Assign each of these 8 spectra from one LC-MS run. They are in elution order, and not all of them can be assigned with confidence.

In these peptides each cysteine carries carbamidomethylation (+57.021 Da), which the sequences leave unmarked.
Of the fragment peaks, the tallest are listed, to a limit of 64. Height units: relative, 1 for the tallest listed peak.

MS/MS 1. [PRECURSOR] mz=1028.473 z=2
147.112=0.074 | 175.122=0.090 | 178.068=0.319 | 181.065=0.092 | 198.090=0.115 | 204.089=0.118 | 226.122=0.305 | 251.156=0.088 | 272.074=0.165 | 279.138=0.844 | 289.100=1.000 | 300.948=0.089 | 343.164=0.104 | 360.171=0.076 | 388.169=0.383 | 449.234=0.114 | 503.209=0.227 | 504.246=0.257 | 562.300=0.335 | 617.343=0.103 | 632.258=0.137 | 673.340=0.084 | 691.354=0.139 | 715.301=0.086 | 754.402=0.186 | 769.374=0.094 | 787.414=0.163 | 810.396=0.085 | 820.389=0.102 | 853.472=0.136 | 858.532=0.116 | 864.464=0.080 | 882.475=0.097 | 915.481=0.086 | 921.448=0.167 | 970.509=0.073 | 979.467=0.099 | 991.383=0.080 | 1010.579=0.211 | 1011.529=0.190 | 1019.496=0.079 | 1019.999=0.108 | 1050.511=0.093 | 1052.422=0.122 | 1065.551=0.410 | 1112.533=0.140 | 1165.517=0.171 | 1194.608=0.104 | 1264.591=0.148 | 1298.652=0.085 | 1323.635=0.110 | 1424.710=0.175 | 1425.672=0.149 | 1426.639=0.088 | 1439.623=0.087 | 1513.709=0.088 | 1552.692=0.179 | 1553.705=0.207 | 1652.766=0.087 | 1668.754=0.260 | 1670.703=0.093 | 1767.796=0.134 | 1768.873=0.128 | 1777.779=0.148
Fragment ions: 226.122 is internal PQ | 272.074 is b2-NH3+ | 279.138 is y2+ | 289.100 is b2+ | 343.164 is internal QVD | 360.171 is a3+ | 388.169 is b3+ | 504.246 is y4+ | 562.300 is internal PDVHL | 617.343 is y5+ | 754.402 is y6+ | 853.472 is y7+ | 991.383 is b8+ | 1065.551 is y9+ | 1194.608 is y10+ | 1323.635 is y11+ | 1424.710 is y12+ | 1552.692 is b13+ | 1553.705 is y13+ | 1668.754 is y14+ | 1767.796 is y15+ | 1777.779 is b15+
Rank 1: CQVDETEEPDVHLPQPY
Probability: 90%
Mods: only the fixed ones
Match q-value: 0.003
Source protein: Transmembrane protein adipocyte-associated 1 (TPRA1, Q86W33)
Protein positions: 296-312
Residues whose order the peaks leave open: C1-Q2, P9-D10, P14-Q15, P16-Y17

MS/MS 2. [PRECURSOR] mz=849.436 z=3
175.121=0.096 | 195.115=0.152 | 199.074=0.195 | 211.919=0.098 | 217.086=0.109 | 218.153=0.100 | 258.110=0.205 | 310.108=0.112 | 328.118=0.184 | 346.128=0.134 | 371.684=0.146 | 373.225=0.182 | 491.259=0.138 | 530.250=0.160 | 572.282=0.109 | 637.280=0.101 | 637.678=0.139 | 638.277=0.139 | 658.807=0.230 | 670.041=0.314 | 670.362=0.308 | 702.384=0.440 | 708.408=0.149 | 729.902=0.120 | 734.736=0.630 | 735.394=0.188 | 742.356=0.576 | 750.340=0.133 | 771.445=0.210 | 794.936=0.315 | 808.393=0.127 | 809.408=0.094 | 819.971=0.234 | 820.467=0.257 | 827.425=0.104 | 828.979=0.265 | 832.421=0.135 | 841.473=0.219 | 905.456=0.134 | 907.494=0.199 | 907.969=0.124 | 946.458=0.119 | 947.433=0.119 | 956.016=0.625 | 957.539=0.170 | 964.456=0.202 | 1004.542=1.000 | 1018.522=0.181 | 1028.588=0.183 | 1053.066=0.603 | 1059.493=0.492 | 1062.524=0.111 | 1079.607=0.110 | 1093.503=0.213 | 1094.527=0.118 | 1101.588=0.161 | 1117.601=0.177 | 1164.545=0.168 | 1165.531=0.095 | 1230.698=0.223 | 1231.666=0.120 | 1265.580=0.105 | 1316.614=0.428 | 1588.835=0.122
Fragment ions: 175.121 is y1+ | 371.684 is y7++ | 530.250 is y10++ | 572.282 is y5+ | 658.807 is y13++ | 742.356 is y7+ | 808.393 is y16++ | 946.458 is y9+ | 1059.493 is y10+ | 1117.601 is b12+ | 1230.698 is b13+ | 1316.614 is y13+
Rank 1: IVPLP(+15.99)GPP(+15.99)GAEGLP(+15.99)GSP(+15.99)GFP(+15.99)GPQGDR
Probability: 30%
Could also be: something else [70%]

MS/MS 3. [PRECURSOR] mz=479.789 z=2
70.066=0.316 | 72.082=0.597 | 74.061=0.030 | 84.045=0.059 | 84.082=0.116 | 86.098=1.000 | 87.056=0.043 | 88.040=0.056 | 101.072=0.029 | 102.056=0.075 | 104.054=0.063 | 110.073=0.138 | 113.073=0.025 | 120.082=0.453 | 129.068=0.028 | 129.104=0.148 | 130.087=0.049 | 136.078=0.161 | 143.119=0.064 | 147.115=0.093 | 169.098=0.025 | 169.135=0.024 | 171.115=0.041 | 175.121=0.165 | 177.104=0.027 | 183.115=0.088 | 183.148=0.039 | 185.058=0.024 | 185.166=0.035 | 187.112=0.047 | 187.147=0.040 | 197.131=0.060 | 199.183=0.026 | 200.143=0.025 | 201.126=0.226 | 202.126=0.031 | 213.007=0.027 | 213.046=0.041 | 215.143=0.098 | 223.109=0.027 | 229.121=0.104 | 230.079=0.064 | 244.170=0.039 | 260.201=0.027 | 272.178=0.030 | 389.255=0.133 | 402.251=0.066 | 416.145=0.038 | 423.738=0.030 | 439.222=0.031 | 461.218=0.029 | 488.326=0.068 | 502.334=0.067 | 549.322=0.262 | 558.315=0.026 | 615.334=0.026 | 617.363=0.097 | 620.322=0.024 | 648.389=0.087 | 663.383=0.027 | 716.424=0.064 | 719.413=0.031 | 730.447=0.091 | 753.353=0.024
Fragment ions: 72.082 is immonium V | 74.061 is immonium T | 84.045 is immonium E-H2O | 86.098 is immonium L/I | 88.040 is immonium D | 102.056 is a1+ | 175.121 is y1+ | 201.126 is a2+ | 229.121 is b2+ | 389.255 is y3+ | 439.222 is b4-H2O+ | 502.334 is y4+ | 617.363 is y5+ | 730.447 is y6+
Rank 1: EVLDILTR
Probability: 65%
Could also be: something else [35%]

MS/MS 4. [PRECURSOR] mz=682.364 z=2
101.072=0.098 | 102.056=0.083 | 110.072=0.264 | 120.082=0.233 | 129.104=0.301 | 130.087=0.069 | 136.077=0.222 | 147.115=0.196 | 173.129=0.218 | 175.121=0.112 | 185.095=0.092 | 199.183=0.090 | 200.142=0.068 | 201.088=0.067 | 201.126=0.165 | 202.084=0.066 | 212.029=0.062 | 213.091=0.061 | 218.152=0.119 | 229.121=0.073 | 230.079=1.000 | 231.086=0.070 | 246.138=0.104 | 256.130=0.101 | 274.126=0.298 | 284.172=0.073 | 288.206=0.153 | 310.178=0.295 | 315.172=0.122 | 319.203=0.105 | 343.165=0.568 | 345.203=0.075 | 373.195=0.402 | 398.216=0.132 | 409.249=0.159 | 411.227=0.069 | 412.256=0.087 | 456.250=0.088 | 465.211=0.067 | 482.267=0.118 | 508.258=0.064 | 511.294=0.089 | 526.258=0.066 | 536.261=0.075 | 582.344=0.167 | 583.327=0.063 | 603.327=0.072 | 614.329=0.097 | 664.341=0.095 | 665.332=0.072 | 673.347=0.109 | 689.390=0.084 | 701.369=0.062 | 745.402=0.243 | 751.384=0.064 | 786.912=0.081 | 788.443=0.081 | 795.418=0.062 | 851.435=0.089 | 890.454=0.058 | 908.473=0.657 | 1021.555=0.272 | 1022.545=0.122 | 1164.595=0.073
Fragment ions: 110.072 is immonium H | 129.104 is y1-H2O+ | 130.087 is y1-NH3+ | 136.077 is immonium Y | 147.115 is y1+ | 202.084 is a2+ | 230.079 is b2+ | 284.172 is y2+ | 315.172 is a3+ | 343.165 is b3+ | 398.216 is y4+ | 456.250 is b4+ | 582.344 is y6+ | 673.347 is precursor-H2O++ | 745.402 is y7+ | 908.473 is y8+ | 1021.555 is y9+
Rank 1: DNLIYYALGGHK
Probability: 99%
Mods: none
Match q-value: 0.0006
Source protein: Periodic tryptophan protein 2 homolog (PWP2, Q15269)
Protein positions: 177-188
Residues whose order the peaks leave open: D1-N2, A7-L8

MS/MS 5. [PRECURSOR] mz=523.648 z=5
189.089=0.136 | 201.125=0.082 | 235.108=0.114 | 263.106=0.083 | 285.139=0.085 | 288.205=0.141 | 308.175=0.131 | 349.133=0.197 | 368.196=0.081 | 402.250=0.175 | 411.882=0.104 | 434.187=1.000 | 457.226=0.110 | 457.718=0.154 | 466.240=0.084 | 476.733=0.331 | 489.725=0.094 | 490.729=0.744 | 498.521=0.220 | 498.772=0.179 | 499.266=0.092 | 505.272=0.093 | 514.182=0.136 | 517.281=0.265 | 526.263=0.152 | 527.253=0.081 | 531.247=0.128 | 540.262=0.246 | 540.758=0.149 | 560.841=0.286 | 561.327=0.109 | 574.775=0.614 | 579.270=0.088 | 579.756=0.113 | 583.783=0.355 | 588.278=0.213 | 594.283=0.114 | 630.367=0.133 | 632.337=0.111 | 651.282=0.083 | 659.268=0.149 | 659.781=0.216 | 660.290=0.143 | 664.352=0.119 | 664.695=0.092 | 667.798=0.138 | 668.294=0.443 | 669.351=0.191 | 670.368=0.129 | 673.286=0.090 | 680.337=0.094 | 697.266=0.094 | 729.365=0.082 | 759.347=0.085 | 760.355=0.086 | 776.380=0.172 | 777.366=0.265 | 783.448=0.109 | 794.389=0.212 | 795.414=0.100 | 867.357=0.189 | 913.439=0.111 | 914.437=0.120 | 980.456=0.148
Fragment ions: 201.125 is internal SL | 285.139 is internal HF | 288.205 is y2+ | 308.175 is b3+ | 402.250 is y3+ | 434.187 is b7++ | 457.718 is y7++ | 490.729 is b8++ | 499.266 is y4-H2O+ | 517.281 is y4+ | 531.247 is y8++ | 540.262 is b9++ | 574.775 is b10-H2O++ | 579.270 is y9-H2O++ | 579.756 is y9-NH3++ | 583.783 is b10++ | 588.278 is y9++ | 659.268 is y10-H2O++ | 659.781 is y10-NH3++ | 668.294 is y10++ | 680.337 is y5+ | 759.347 is y6-H2O+ | 777.366 is y6+ | 867.357 is b7+ | 914.437 is y7+ | 980.456 is b8+
Rank 1: GIHFCHDLVSLCNFHN(-17.03)YDNLR
Probability: 45%
Could also be: GIHFCHDLVSLCN(-17.03)FHNYDNLR [20%]; something else [35%]
Positional isomers that this scan does not fully resolve.

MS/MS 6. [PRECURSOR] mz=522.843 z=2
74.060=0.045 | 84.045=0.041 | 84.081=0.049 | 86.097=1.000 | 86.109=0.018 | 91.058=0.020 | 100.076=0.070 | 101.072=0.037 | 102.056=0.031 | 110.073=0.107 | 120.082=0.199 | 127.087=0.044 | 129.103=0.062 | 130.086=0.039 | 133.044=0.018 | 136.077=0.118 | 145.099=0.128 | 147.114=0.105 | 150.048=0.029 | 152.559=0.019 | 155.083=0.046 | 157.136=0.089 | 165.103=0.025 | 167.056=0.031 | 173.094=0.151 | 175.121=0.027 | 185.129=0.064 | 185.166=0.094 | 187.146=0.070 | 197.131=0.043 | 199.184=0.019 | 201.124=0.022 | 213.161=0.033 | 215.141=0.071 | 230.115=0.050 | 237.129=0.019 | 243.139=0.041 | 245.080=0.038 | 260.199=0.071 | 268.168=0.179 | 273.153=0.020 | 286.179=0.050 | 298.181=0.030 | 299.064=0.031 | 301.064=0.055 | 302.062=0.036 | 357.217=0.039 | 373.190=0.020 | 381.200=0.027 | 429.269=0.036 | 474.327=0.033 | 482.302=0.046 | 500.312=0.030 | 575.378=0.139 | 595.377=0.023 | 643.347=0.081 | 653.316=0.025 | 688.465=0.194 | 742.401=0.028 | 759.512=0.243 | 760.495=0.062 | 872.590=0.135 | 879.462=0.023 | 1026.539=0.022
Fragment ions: 74.060 is immonium T | 84.081 is immonium K-NH3 | 86.097 is immonium L/I | 129.103 is y1-H2O+ | 130.086 is y1-NH3+ | 145.099 is a2+ | 147.114 is y1+ | 155.083 is b2-H2O+ | 157.136 is internal LA-CO | 173.094 is b2+ | 185.129 is internal LA | 187.146 is internal TL-CO | 197.131 is internal TL-H2O | 215.141 is internal TL | 260.199 is y2+ | 268.168 is b3-H2O+ | 286.179 is b3+ | 357.217 is b4+ | 474.327 is y4+ | 575.378 is y5+ | 688.465 is y6+ | 759.512 is y7+ | 872.590 is y8+
Rank 1: ATLAITTLLK
Probability: 99%
Mods: none
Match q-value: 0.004
Residues whose order the peaks leave open: A1-T2, T7-L8

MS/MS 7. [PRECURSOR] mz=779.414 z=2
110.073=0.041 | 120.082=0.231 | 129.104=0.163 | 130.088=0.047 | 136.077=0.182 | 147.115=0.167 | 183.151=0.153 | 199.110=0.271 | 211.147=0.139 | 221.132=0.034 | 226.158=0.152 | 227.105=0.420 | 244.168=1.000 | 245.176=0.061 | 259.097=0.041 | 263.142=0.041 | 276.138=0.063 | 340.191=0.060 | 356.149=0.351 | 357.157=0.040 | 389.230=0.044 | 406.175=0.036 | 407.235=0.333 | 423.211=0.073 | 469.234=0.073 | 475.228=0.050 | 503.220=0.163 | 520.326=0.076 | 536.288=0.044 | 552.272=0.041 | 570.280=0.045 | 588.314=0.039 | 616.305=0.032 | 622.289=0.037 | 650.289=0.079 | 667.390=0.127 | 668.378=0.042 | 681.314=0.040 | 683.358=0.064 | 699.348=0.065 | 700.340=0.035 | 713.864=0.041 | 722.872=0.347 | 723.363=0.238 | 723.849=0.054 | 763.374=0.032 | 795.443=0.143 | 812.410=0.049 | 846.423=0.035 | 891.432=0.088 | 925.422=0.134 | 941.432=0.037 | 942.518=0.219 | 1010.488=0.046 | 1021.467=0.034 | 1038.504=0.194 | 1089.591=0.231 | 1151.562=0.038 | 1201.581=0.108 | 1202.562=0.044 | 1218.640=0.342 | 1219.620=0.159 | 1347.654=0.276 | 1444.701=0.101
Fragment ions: 120.082 is immonium F | 129.104 is y1-H2O+ | 130.088 is y1-NH3+ | 136.077 is immonium Y | 147.115 is y1+ | 183.151 is a2+ | 199.110 is internal PE-CO | 211.147 is b2+ | 226.158 is y2-H2O+ | 227.105 is internal PE | 244.168 is y2+ | 259.097 is internal EE | 276.138 is internal FQ | 340.191 is b3+ | 356.149 is internal PEE | 407.235 is y3+ | 469.234 is b4+ | 503.220 is internal PEEF | 520.326 is y4+ | 570.280 is internal FFQF | 588.314 is a5+ | 616.305 is b5+ | 650.289 is internal PEEFF | 667.390 is y5+ | 713.864 is y11-H2O++ | 722.872 is y11++ | 763.374 is b6+ | 795.443 is y6+ | 891.432 is b7+ | 942.518 is y7+ | 1021.467 is b8-NH3+ | 1038.504 is b8+ | 1089.591 is y8+ | 1218.640 is y9+
Rank 1: IPEEFFQFLYPK
Probability: 99%
Mods: none
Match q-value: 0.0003
Source protein: ATP synthase peripheral stalk subunit b, mitochondrial (ATP5PB, P24539)
Protein positions: 59-70
Residues whose order the peaks leave open: none

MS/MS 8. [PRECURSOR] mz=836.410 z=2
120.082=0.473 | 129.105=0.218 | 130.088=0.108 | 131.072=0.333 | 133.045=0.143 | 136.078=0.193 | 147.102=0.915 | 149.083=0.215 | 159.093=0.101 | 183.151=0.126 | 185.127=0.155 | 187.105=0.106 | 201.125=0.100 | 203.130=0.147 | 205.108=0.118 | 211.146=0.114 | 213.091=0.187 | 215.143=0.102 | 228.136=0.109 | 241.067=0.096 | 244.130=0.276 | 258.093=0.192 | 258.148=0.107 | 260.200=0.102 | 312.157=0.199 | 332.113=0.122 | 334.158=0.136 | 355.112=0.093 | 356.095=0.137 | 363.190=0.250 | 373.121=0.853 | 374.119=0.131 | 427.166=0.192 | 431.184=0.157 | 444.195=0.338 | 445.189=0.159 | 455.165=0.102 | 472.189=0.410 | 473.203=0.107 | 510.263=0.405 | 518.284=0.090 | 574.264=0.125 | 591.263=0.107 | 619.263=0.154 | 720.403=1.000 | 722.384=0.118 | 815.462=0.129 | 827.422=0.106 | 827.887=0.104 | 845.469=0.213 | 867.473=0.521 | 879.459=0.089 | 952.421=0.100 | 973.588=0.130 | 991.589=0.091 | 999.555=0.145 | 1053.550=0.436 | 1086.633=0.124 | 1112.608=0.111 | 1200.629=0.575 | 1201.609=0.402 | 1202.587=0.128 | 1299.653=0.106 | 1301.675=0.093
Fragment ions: 120.082 is immonium F | 129.105 is y1-H2O+ | 130.088 is y1-NH3+ | 133.045 is a1+ | 159.093 is immonium W | 183.151 is internal PI-CO | 211.146 is internal PI | 213.091 is internal PD | 258.093 is b2+ | 258.148 is y2-H2O+ | 312.157 is internal PDV | 334.158 is internal FW | 355.112 is b3-H2O+ | 363.190 is y3+ | 373.121 is b3+ | 444.195 is a4+ | 472.189 is b4+ | 510.263 is y4+ | 518.284 is y8-H2O++ | 591.263 is a5+ | 619.263 is b5+ | 720.403 is y6+ | 827.887 is precursor-NH3++ | 867.473 is y7+ | 952.421 is b7+ | 1053.550 is y8+ | 1200.629 is y9+
Rank 1: CPDVFWFPIFSEK
Probability: 99%
Mods: only the fixed ones
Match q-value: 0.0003
Source protein: Procollagen-lysine,2-oxoglutarate 5-dioxygenase 2 (PLOD2, O00469)
Protein positions: 562-574
Residues whose order the peaks leave open: C1-P2, P8-I9, S11-K13

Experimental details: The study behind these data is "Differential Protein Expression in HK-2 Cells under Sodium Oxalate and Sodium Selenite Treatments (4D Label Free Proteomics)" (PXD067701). Biological source: Homo sapiens. Recorded for this sample: strain: HK-2; material: cells; treatment: sodium oxalate. Proteolytic enzyme: trypsin. The measurements used Q Exactive as the mass spectrometer and HCD for fragmentation.